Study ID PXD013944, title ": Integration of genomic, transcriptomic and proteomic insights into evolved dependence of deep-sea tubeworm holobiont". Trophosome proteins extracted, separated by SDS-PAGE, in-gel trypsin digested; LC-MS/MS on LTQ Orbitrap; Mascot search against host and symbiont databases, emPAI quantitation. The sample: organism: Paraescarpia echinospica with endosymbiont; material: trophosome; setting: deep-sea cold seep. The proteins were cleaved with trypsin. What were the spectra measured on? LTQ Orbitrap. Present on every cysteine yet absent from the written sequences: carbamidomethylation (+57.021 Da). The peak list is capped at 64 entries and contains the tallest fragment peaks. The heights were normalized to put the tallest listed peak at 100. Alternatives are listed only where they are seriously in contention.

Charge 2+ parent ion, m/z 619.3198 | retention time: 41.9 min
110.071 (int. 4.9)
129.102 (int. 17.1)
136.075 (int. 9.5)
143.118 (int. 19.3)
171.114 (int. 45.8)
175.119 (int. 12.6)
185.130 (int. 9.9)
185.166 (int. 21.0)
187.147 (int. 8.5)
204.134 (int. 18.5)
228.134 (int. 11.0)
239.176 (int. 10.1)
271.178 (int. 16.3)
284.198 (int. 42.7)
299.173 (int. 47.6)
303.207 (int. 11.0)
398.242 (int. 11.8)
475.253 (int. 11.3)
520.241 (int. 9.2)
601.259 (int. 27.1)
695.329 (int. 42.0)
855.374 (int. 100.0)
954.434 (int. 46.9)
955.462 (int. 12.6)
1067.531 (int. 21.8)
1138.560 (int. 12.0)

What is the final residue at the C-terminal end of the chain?
The residue is lysine (K).

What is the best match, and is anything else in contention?
- VALVCGYGDVGK 0.99

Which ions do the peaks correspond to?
{"y2": 204.134, "y3": 303.207, "y5": 475.253, "y7": 695.329, "y8": 855.374, "y9": 954.434, "y10": 1067.531, "y11": 1138.560, "b2": 171.114, "b3": 284.198, "y1-H2O": 129.102, "a2": 143.118, "internal-AL": 185.130, "imm. Y": 136.075}

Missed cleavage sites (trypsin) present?
No site was missed.

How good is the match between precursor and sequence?
The deviation from the calculated m/z of 619.3159 is +6.3 ppm.

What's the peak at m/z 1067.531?
For m/z 1067.531, the assignment is y10: the last 10 residues (LVCGYGDVGK), charge 1+.